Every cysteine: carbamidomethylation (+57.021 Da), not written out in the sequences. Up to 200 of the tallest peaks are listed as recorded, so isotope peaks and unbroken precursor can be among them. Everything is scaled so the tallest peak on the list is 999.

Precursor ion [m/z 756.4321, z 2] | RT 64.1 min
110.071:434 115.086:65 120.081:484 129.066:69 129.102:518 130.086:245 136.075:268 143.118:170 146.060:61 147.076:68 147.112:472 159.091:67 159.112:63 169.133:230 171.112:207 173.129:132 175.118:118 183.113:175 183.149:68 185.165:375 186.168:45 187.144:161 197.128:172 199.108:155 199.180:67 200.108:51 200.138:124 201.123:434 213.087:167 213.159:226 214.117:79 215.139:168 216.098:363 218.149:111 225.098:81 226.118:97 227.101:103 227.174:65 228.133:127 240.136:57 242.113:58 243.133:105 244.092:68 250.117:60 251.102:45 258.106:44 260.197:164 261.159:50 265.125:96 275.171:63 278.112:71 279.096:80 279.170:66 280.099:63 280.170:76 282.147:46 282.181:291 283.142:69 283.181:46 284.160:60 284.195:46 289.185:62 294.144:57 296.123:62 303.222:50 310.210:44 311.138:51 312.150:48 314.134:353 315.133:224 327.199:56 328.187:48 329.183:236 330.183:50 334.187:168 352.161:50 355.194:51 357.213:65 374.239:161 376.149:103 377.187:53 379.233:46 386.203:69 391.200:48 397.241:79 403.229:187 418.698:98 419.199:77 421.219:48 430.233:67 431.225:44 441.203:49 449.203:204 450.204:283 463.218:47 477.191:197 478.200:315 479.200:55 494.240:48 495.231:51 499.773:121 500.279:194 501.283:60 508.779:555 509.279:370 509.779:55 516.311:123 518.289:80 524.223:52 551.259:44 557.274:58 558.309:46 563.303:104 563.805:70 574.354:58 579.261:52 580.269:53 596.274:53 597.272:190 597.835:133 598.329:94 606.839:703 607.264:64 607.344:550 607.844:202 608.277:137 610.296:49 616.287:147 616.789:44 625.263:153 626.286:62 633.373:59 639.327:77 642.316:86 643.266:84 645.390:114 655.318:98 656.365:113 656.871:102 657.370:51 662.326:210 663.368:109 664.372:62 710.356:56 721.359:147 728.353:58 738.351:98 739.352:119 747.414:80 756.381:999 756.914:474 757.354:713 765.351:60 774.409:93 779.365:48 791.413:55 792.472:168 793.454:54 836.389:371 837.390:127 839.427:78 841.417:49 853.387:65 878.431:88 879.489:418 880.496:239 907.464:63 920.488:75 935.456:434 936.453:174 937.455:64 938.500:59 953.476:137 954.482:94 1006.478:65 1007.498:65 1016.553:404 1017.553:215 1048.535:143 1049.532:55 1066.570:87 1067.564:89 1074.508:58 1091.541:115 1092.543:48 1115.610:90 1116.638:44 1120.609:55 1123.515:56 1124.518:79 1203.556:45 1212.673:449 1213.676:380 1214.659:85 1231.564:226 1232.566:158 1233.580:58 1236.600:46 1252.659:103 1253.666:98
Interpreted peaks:
- imm(H), 110.071
- imm(F), 120.081
- y(1)-H2O, 129.102
- y(1)-NH3, 130.086
- y(1), 147.112
- a(2), 173.129
- b(2)-H2O, 183.113
- b(2), 201.123
- y(2), 260.197
- b(3)-H2O, 282.181
- b(3)-H2O iso1, 283.181
- int(SVP), 284.160
- int(PVH), 334.187
- y(3)-NH3, 357.213
- y(3), 374.239
- b(4)-H2O, 379.233
- int(ASLN), 386.203
- b(4), 397.241
- int(PVHS), 421.219
- y(9)-H2O^2, 499.773
- y(9)^2, 508.779
- y(9)^2 iso1, 509.279
- y(9)^2 iso2, 509.779
- y(10)^2, 558.309
- y(5), 574.354
- y(11)-H2O^2, 597.835
- y(11)^2, 606.839
- y(11)^2 iso1, 607.344
- y(11)^2 iso2, 607.844
- b(6), 633.373
- int(PVHSFA), 639.327
- y(6), 645.390
- y(12)^2, 656.365
- y(12)^2 iso1, 656.871
- y(12)^2 iso2, 657.370
- precursor-H2O^2, 747.414
- y(7), 792.472
- y(8), 879.489
- y(8) iso1, 880.496
- b(9)-H2O, 920.488
- b(9), 938.500
- y(9), 1016.553
- y(9) iso1, 1017.553
- y(10), 1115.610
- b(11)-H2O, 1120.609
- y(11), 1212.673
- y(11) iso1, 1213.676
- b(12), 1252.659
- b(12) iso1, 1253.666
Interpretation: ISVPVHSFASLNIK
Probability correct: 0.99
Error: -0.7 ppm | Explained intensity: 37% | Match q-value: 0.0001 | Taxon: Homo sapiens | Precursor neutral mass: 1510.850 Da | Order not fixed by the main ion series: I1-S2, S10-L11

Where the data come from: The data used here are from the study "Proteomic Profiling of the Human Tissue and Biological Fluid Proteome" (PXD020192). Taxonomy: Homo sapiens. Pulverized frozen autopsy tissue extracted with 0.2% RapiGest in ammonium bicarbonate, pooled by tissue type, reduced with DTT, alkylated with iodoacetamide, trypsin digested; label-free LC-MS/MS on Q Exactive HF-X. Recorded for this sample: material: medulla oblongata; clinical group: normal. Enzyme: trypsin. Precursors were fragmented using HCD.